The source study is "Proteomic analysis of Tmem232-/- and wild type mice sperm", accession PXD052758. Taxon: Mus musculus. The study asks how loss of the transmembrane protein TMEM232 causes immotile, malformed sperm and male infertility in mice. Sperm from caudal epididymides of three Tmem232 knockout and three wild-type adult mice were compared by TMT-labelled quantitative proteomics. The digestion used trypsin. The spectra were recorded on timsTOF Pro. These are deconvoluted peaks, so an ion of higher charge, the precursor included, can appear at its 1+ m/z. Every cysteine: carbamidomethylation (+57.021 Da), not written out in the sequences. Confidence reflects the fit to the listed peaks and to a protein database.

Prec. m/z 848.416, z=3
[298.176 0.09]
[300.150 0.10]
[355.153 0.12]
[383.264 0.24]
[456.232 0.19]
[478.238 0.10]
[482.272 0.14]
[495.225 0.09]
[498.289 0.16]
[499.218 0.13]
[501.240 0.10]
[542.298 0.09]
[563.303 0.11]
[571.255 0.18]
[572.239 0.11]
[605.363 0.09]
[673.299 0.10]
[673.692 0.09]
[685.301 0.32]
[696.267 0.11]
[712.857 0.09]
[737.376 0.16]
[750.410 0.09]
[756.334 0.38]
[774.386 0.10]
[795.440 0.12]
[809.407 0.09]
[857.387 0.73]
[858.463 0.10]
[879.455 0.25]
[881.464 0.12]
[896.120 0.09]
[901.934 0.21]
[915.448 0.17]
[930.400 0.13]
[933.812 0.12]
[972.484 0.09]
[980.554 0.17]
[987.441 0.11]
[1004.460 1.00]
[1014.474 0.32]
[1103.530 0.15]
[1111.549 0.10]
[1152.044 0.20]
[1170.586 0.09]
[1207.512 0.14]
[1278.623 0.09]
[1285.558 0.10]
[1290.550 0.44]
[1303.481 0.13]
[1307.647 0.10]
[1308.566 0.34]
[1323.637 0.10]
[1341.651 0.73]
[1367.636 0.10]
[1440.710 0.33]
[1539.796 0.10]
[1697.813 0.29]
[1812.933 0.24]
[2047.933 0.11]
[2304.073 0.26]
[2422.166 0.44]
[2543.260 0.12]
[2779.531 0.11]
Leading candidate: (+26)-TLGISPFHEFADVVFTANDSGHR
Probability: 85%
Competing matches: anything else (prob. 15%)
Modified residues: an acetaldehyde adduct on the N-terminus | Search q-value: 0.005 | Taxon: Mus musculus | Measured neutral mass: 2542.226 Da
Matched peaks: 298.176 -> b3 | 456.232 -> y4 | 498.289 -> b5 | 571.255 -> y5 | 685.301 -> y6 | 756.334 -> y7 | 857.387 -> y8 | 879.455 -> b8 | 987.441 -> y9-17 | 1004.460 -> y9 | 1014.474 -> y18-18(2+) | 1103.530 -> y10 | 1152.044 -> y21(2+) | 1323.637 -> b12-18 | 1341.651 -> b12 | 1440.710 -> b13 | 1539.796 -> b14